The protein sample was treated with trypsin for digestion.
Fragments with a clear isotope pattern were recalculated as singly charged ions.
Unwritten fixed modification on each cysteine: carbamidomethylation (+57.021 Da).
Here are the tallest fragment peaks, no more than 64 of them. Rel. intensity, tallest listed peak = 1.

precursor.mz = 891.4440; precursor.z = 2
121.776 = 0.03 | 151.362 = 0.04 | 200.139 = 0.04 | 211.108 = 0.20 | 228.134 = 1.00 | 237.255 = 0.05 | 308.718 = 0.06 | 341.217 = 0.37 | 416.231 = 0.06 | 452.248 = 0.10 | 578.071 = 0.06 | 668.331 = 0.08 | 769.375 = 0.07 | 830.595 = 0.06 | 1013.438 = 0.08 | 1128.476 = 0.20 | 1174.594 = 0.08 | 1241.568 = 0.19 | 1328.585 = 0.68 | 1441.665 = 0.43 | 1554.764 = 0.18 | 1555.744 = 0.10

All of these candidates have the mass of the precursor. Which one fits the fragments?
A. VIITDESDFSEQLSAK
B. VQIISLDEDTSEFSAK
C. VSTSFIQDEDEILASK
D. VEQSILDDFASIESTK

Option B. Matched ions (b and y): 0 for A, 11 for B, 0 for C and 0 for D.

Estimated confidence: 99%
Explained peaks: 228.134 is b2 | 1328.585 is y12 | 1441.665 is y13 | 341.217 is b3 | 1128.476 is y10 | 211.108 is b2-NH3 | 1241.568 is y11 | 1554.764 is y14 | 452.248 is y4 | 1013.438 is y9 | 668.331 is y6 | 769.375 is y7 | 200.139 is a2